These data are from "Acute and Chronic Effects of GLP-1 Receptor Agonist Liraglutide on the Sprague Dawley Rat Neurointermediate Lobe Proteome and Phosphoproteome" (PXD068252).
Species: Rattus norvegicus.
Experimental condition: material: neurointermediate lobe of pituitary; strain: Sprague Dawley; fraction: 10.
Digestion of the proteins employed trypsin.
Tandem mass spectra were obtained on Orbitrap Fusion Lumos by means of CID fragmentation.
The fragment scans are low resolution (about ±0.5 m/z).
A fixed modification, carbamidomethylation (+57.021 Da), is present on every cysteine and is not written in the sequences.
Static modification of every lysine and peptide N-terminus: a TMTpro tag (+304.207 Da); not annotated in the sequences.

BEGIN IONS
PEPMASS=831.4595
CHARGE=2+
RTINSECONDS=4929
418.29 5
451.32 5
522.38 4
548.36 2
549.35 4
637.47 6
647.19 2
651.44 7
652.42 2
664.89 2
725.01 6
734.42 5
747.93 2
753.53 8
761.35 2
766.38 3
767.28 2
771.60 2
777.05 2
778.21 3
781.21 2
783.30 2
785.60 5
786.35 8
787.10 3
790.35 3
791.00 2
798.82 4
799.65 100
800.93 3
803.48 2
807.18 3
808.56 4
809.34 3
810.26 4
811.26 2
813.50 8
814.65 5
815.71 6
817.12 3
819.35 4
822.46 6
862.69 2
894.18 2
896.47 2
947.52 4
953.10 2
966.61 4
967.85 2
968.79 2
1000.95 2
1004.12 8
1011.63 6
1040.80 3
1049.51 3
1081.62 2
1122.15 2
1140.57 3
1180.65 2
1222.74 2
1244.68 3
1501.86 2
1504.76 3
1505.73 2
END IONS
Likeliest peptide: IMSM(+15.99)IDEAK
Estimated probability: 60%
Close rivals: IM(+15.99)SMIDEAK (30%)
Source protein: Apolipoprotein A-I (Apoa1, P04639)
Residues: 246-254
Organism: Rattus norvegicus
Peak assignments (top candidate):
418.29 → b1
451.32 → y1
522.38 → y2
549.35 → b2
651.44 → y3
652.42 → y3+i
783.30 → b4
822.46 → precursor-18(2+)
896.47 → b5
1011.63 → b6
1140.57 → b7
1244.68 → y8